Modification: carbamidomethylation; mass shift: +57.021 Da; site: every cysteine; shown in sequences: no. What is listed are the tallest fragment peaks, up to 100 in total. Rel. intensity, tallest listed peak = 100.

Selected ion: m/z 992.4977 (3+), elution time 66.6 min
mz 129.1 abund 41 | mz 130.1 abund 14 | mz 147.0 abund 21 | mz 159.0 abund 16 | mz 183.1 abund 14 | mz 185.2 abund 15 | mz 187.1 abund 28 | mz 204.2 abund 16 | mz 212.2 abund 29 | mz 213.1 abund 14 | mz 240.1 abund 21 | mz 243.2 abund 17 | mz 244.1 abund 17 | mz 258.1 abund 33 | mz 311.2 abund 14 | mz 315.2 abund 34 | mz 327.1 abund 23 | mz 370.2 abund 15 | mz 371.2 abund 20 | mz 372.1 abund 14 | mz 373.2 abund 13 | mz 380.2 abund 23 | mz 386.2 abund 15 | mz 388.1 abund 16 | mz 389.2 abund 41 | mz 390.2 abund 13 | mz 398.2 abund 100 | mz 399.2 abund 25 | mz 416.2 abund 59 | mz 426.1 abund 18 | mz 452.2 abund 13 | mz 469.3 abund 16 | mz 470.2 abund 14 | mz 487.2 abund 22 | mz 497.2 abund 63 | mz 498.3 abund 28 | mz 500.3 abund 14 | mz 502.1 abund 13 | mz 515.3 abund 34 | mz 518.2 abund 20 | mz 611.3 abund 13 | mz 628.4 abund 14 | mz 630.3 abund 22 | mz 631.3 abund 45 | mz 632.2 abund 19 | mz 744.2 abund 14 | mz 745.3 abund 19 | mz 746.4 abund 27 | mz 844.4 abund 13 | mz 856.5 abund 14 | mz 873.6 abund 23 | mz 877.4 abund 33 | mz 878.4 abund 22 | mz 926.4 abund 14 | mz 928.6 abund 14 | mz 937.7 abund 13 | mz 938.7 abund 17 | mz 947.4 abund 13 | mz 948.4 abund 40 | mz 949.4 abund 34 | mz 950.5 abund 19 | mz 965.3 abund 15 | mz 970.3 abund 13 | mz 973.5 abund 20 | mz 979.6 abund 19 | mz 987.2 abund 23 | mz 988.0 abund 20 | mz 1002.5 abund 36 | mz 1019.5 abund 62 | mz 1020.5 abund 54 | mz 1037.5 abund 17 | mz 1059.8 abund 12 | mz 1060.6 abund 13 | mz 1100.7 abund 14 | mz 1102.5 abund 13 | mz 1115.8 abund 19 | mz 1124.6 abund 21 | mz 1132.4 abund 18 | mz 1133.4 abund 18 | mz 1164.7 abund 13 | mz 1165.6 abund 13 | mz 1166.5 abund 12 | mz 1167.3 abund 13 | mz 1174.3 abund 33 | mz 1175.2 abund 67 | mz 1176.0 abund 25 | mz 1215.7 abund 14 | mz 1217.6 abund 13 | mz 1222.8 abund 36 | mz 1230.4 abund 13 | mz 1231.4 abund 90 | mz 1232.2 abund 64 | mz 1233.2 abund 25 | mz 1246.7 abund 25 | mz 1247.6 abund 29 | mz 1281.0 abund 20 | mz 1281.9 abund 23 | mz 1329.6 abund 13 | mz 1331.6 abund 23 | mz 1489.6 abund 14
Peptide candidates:
1) ADQTVLTEDEKKELENLAAMDLELQ(deam)K - 98%
PTMs: deamidation on Q25
Precursor mass error: +0.7 ppm
Explained intensity: 47%
Bonds covered: 19 of 25
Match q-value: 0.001
Organism: Homo sapiens
Assigned peaks:
b4-H2O 398.2
y21++ 1231.4
y9 1019.5
b4 416.2
y5 631.3
y3 389.2
y1-H2O 129.1
y8 948.4
y17++ 1002.5
b3 315.2
b5 515.3
y20++ 1174.3
y7 877.4
y2-H2O or b5++ 258.1
b2 187.1
y6 746.4
y11 1246.7
b4-H2O isotope 399.2
y15++ 873.6
a5 or b9++ 487.2
y7 isotope 878.4
y1 147.0
y4 518.2
y3-H2O 371.2
b9 973.5
y22++ 1281.0
b20++ 1115.8
y13++ 745.3
y5 isotope 632.2
a2 159.0
a4 388.1
b6 628.4
b15-H2O++ 856.5
y4-H2O 500.3
y3 isotope 390.2
b10 1102.5
y16++ 937.7
y18++ 1059.8

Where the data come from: The sample is from Homo sapiens. Conditions of this sample: material: cerebrospinal fluid. Proteolysis was carried out with trypsin. Fragmentation: HCD; instrument: Orbitrap Fusion Lumos. Low-resolution MS/MS; allow 0.5 m/z on fragment masses.